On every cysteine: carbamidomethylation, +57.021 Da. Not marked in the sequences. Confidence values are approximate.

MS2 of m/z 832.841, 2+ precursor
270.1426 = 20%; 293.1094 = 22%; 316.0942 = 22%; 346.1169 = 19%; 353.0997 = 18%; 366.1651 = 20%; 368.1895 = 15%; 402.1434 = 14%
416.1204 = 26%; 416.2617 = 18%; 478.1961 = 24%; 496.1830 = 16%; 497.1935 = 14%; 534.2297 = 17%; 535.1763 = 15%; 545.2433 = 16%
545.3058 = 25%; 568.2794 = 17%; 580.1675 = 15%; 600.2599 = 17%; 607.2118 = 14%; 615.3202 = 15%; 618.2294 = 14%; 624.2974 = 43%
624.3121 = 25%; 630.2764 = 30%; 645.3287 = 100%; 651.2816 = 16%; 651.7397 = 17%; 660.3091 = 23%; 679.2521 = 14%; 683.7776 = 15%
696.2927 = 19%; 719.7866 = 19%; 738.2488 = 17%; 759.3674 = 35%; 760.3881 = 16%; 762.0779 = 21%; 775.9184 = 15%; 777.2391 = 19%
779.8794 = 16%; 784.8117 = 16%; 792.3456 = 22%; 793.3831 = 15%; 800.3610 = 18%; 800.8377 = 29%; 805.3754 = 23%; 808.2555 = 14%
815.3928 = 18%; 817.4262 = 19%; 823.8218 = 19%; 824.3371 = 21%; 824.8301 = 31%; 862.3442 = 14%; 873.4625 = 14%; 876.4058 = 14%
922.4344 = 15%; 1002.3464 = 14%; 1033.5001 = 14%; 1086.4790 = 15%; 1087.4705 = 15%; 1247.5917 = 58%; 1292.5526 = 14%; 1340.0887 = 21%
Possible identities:
  SCQGM[+15.9949]YETM[+15.9949]EQLR	90%
Molecular formula: C65H105N19O26S3 | Theoretical neutral mass: 1663.6640 Da | Bonds covered: 4 of 12 | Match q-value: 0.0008 | Protein: TBC1 domain family member 10B (Tbc1d10b, Q8BHL3) | Organism: Mus musculus | Observed mass: 1663.667 Da | Order taken from the database: S1-Y6, T8-M9, Q11-R13
Peaks accounted for: 416.2617: y3+, 545.3058: y4+, 793.3831: y6+, 922.4344: y7+, 416.1204: b4-NH3+, 679.2521: b6-CH4SO+, 800.8377: precursor-CH4SO++, 823.8218: precursor-H2O++, 824.3371: precursor-NH3++

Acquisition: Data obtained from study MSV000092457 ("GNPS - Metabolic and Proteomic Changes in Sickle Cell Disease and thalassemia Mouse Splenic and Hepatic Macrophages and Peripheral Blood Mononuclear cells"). The sample was prepared from Mus musculus. Sample conditions: material: spleen macrophages; health: beta-thalassemia; genotype: Hbbth3/+ (heterozygous beta1/beta2 globin deletion). The proteins had been digested by trypsin. What were the spectra measured on? timsTOF Pro 2.